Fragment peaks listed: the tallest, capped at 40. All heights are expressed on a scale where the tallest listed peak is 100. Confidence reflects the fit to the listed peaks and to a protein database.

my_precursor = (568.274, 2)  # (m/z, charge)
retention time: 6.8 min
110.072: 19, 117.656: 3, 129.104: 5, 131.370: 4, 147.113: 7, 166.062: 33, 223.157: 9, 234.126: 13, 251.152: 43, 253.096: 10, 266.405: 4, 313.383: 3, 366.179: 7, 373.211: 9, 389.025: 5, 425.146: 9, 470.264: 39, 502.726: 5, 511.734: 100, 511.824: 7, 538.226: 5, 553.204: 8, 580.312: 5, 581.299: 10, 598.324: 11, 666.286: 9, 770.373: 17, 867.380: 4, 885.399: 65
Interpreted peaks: 147.113 is y1, 373.211 is y3, 470.264 is y4, 598.324 is y5, 770.373 is y7, 885.399 is y8, 511.734 is y9++, 251.152 is b2, 366.179 is b3, 538.226 is b5, 666.286 is b6, 129.104 is y1-H2O, 580.312 is y5-H2O, 581.299 is y5-NH3, 867.380 is y8-H2O, 502.726 is y9-H2O++, 223.157 is a2, 253.096 is HD internal, 425.146 is HDGD internal, 110.072 is H immonium
Match: IHDGDQPPEK [99%]
Theoretical neutral mass: 1134.5306 Da
Matched intensity: 83%
From protein: Rubredoxin-like domain-containing protein (SAMN02745219_03240, A0A1M6LTJ8)
Precursor neutral mass: 1134.533 Da

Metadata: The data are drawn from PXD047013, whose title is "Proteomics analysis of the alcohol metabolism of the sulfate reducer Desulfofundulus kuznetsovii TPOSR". The biological material was derived from Desulfofundulus sp. TPOSR. Conditions of this sample: strain: TPOSR (DSM 110707); genome: GCF_011393055.1; material: cells; treatment: methanol (20 mM) as electron donor; time: mid-exponential phase. Protease: trypsin. Instrument: Orbitrap Exploris 480; fragmentation: HCD.